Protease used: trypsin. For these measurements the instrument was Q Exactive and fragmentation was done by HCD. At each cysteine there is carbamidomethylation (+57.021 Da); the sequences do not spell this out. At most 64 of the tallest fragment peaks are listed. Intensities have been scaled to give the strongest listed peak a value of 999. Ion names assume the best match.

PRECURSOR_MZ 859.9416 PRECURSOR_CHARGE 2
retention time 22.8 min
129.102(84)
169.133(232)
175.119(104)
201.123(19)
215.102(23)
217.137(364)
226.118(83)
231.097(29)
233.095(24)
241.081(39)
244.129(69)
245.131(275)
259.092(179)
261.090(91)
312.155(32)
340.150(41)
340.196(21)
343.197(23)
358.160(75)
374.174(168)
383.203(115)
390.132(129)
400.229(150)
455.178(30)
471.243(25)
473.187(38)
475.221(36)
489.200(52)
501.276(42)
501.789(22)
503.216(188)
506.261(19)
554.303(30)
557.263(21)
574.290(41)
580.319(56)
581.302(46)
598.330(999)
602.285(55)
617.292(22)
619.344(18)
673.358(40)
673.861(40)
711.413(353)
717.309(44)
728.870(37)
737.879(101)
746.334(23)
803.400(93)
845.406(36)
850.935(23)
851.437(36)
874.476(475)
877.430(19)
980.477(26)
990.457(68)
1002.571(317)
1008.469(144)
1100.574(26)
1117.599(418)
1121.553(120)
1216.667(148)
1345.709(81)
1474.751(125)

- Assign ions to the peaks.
  m/z 175.119: y1 +R
m/z 400.229: y3 +PQ
m/z 501.276: y4 +T
m/z 598.330: y5 +P
m/z 711.413: y6 +I
m/z 874.476: y7 +Y
m/z 1002.571: y8 +K
m/z 501.789: y8++
m/z 1117.599: y9 +D
m/z 1216.667: y10 +V
m/z 1345.709: y11 +E
m/z 673.358: y11++
m/z 1474.751: y12 +E
m/z 737.879: y12++
m/z 803.400: y13++ +M
m/z 245.131: b2 +LM
m/z 374.174: b3 +E
m/z 503.216: b4 +E
m/z 602.285: b5 +V
m/z 717.309: b6 +D
m/z 845.406: b7 +K
m/z 1008.469: b8 +Y
m/z 1121.553: b9 +I
m/z 383.203: y3-NH3
m/z 580.319: y5-H2O
m/z 581.302: y5-NH3
m/z 1100.574: y9-NH3
m/z 728.870: y12-H2O++
m/z 990.457: b8-H2O
m/z 217.137: a2
m/z 475.221: a4
m/z 574.290: a5
m/z 980.477: a8
m/z 850.935: p-H2O++
m/z 215.102: VD internal
m/z 226.118: PQ internal
m/z 231.097: EE-CO internal
m/z 233.095: ME-CO internal
m/z 241.081: EE-H2O internal
m/z 244.129: DK internal
m/z 259.092: EE internal
m/z 261.090: ME internal
m/z 340.150: EEV-H2O internal
m/z 343.197: VDK internal
m/z 358.160: EEV internal
m/z 390.132: MEE internal
m/z 473.187: EEVD internal
m/z 489.200: MEEV internal
m/z 506.261: VDKY internal
m/z 673.861: y11++ isotope
m/z 851.437: p-H2O++ isotope

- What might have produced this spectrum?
  LMEEVDKYIPTPQR
Confidence: 0.99
Competing matches: nothing close

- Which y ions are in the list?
  y1, y3, y4, y5, y6, y7, y8, y9, y10, y11, y12 and y13.

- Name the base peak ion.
  At m/z 598.330: y5, corresponding to the last 5 residues (PTPQR), charge 1+.